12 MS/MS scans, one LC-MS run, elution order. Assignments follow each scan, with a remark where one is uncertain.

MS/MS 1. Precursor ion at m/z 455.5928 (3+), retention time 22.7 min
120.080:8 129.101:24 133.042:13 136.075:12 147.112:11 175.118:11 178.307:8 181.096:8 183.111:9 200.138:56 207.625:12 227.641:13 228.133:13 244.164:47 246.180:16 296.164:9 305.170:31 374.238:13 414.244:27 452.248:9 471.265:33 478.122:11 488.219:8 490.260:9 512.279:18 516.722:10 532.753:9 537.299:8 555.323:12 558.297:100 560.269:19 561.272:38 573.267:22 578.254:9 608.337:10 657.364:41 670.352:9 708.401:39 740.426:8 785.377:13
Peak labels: none made
Peptide call: no confident match

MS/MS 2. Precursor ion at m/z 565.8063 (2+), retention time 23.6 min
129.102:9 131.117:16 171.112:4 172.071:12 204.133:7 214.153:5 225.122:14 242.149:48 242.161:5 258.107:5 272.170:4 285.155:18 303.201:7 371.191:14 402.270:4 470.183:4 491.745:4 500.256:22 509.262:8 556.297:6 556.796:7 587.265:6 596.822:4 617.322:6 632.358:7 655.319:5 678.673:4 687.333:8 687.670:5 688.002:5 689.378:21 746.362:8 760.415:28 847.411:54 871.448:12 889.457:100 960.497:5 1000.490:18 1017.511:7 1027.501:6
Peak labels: none made
Peptide call: unknown

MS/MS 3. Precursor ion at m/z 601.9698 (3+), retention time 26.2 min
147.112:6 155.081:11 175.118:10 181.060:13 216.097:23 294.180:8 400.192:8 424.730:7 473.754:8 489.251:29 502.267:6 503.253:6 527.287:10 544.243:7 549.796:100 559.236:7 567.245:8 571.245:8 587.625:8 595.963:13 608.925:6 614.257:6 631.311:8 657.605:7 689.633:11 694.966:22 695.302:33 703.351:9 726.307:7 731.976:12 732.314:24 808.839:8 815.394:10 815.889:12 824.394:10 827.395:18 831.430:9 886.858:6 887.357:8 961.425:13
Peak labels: y(1) +R 175.118, y(7)(2+) 424.730, y(8)(2+) +E 489.251, b(3) +(cam)-RAD 400.192, b(7) 827.395, b(14)(2+) 815.394, y(4)-17 502.267, y(5)-17 631.311, y(7)-17 831.430, prec-18(3+) 595.963, b(14)(2+) M+1 815.889
Peptide call: (cam)-RADQLADESLESTRR (prob. 0.20); alternatively RAD(cam)QLADESLESTRR (prob. 0.15)
Too few site-determining ions to place the modification firmly.

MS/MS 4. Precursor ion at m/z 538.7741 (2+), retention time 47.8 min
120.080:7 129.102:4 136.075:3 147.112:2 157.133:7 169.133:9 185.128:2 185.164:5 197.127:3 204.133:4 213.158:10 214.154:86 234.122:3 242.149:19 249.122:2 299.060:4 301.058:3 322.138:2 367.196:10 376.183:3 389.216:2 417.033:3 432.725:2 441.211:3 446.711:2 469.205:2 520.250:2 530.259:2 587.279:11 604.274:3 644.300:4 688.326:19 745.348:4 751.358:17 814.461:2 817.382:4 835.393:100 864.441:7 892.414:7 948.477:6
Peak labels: y(1) +K 147.112, y(2) +G 204.133, y(3) +Y 367.196, y(4) +Y 530.259, y(5) +G 587.279, y(6) +T 688.326, y(7) +F 835.393, y(8) +I 948.477, b(2) +(cam)-AI 242.149, b(3) +F 389.216, y(1)-18 129.102, y(7)-18 817.382, a(2) 214.154, internal FT 249.122, internal TGY 322.138, internal FTGY 469.205, immonium F 120.080, immonium Y 136.075
Peptide call: (cam)-AIFTGYYGK (prob. 0.70)

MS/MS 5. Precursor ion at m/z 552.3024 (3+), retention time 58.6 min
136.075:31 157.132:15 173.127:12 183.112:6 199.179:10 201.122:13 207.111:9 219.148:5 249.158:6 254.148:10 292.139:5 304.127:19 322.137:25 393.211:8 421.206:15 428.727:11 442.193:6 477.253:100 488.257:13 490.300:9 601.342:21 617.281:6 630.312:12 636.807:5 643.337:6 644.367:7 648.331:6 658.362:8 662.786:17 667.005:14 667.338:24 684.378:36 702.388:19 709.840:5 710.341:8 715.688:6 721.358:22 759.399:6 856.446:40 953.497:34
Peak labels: y(5) 644.367, y(6) +D 759.399, y(7) +P 856.446, y(7)(2+) 428.727, y(8) +P 953.497, y(8)(2+) 477.253, b(2) +H(cam)P 292.139, b(4) +PV 488.257, b(5) +L 601.342, b(6) +T 702.388, b(6)-18 684.378
Peptide call: H(cam)PPVLTPPDQEVIR (prob. 0.50); alternatively (cam)-HPPVLTPPDQEVIR (prob. 0.15)
Too few site-determining ions to place the modification firmly.

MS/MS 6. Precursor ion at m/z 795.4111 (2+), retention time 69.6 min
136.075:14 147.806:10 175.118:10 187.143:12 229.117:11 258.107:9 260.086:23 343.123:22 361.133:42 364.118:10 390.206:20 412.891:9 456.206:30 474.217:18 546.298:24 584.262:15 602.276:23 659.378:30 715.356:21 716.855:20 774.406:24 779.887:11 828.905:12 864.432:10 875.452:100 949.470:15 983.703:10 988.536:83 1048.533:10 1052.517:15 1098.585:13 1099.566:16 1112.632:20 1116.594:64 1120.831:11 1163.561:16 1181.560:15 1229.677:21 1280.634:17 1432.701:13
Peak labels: y(1) +R 175.118, y(4) +SGA 390.206, y(6) +GV 546.298, y(7) +L 659.378, y(8) +D 774.406, y(9) +T 875.452, y(10) +I 988.536, y(11) +Q 1116.594, y(12) +L 1229.677, b(2) +(cam)-SD 260.086, b(3) +T 361.133, b(4) +L 474.217, b(5) +Q 602.276, b(6) +I 715.356, y(11)-18 1098.585, y(11)-17 1099.566, b(3)-18 343.123, b(4)-18 456.206, b(5)-18 584.262, internal DL 229.117
Peptide call: (cam)-SDTLQITDLGVSGAR (prob. 0.70)

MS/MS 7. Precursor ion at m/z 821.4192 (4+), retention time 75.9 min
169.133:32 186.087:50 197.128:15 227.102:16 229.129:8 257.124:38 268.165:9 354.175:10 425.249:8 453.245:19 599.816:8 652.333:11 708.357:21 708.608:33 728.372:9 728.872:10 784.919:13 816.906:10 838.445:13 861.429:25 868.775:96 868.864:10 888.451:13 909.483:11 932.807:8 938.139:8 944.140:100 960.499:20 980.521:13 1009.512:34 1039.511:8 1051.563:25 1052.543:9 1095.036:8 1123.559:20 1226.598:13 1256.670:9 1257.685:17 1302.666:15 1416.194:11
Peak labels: y(8) 838.445, y(9) +A 909.483, y(10) +A 980.521, y(11) +A 1051.563, y(12)(2+) +F 599.816, y(14)(2+) +EQ 728.372, y(15)(2+) +L 784.919, y(24)(2+) 1302.666, y(24)(3+) 868.775, y(26)(3+) +PE 944.140, y(28)(3+) +PV 1009.512, b(2) +(cam)-AG 186.087, b(3) +A 257.124, b(4) +P 354.175, b(5) +V 453.245, a(3) 229.129, a(5) 425.249, prec-18(4+) 816.906, internal PV-28 169.133, internal PV 197.128, internal PE 227.102, internal APV 268.165, y(14)(2+) M+1 728.872
Peptide call: (cam)-AGAPVPEPPKEEQQQALEQFAAAAAHSTPVR (prob. 0.40)

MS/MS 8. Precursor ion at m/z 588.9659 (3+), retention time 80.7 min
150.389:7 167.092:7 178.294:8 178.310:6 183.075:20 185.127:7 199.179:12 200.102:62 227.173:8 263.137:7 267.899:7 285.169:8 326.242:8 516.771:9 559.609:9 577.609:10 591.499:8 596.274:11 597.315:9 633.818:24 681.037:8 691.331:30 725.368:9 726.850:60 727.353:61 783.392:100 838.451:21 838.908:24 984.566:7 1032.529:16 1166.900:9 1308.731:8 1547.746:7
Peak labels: y(4) 597.315, y(5) +Q 725.368, y(6) +L 838.451, y(7) +H(cam) 1032.529, y(7)(2+) 516.771, y(9)(2+) +SF 633.818, y(10)(2+) +D 691.331, y(11)(2+) +A 726.850, y(12)(2+) +L 783.392, b(2) +AQ 200.102, y(13)-17(2+) 838.908, b(2)-17 183.075, internal LA 185.127, y(11)(2+) M+1 727.353
Peptide call: AQLADSFH(cam)LQQFFR (prob. 0.90)
Mods: carbamidomethylation on H8
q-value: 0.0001

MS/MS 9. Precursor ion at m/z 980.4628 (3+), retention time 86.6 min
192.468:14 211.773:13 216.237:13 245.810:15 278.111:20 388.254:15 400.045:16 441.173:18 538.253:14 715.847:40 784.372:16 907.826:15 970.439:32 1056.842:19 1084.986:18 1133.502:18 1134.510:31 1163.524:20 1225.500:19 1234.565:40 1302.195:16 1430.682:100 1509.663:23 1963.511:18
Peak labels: y(3) +LQK 388.254, y(10) 1163.524, y(11) +A 1234.565, y(13) +PV 1430.682, y(13)(2+) 715.847, b(6) 784.372, b(8) +GE 970.439, b(9) +Y 1133.502, b(12) +YNV 1509.663, y(20)-17(2+) 1134.510, internal YN 278.111, internal YYN 441.173
Peptide call: (cam)-LLNQEEGEYYNVPVADADNC(cam)SLLQK (prob. 0.35)

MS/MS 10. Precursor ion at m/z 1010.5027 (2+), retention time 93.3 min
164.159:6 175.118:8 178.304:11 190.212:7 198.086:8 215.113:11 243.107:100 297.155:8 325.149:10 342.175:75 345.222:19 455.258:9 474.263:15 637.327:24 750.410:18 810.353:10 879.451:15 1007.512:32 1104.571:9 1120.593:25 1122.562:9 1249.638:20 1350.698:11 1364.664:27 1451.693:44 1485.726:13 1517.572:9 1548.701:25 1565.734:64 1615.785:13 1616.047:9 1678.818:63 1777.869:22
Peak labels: y(1) +R 175.118, y(3) +GL 345.222, y(4) +E 474.263, y(5) +Y 637.327, y(6) +L 750.410, y(7) +E 879.451, y(8) +Q 1007.512, y(9) +L 1120.593, y(10) +E 1249.638, y(11) +D 1364.664, y(12) +S 1451.693, y(13) +N 1565.734, y(14) +L 1678.818, b(2) +(cam)-GQ 243.107, b(3) +V 342.175, b(4) +L 455.258, y(13)-17 1548.701, b(3)-17 325.149, a(2) 215.113
Peptide call: (cam)-GQVLNSDELQELYEGLR (prob. 0.70)

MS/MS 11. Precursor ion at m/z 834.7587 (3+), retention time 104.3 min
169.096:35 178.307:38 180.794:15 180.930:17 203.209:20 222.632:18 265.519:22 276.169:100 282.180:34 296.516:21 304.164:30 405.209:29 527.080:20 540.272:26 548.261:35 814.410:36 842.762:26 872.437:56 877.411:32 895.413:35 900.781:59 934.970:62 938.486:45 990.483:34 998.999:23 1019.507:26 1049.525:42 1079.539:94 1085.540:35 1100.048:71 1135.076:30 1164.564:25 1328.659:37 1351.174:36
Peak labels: y(8) 872.437, y(12) 1328.659, y(17)(2+) 934.970, y(18)(2+) +Q 998.999, y(19)(2+) +T 1049.525, y(20)(2+) +T 1100.048, b(2) +(cam)-VF 304.164, b(3) +T 405.209, b(21)(2+) 1164.564, y(18)-17(2+) 990.483, b(9)-18 1085.540, a(2) 276.169, internal AP 169.096
Peptide call: (cam)-VFTTQELVQAFTHAPATLEADR (prob. 0.30)

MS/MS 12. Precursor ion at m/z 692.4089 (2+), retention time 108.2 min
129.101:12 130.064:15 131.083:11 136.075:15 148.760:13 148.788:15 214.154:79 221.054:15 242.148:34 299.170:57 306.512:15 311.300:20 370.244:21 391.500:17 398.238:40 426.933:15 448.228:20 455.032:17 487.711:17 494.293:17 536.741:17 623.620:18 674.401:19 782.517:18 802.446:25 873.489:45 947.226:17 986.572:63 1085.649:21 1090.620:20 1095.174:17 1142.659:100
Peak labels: y(3) +WSR 448.228, y(5) +LI 674.401, y(6) +Q 802.446, y(7) +A 873.489, y(8) +L 986.572, y(9) +V 1085.649, y(10) +G 1142.659, b(2) +(cam)-AL 242.148, b(3) +G 299.170, b(4) +V 398.238, a(2) 214.154, a(4) 370.244
Peptide call: (cam)-ALGVLAQLIWSR (prob. 0.70)

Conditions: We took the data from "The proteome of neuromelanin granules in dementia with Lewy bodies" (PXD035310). This one is from Homo sapiens. Proteins were cut into peptides with trypsin. Mass spectrometer Orbitrap Fusion Lumos, fragmentation HCD.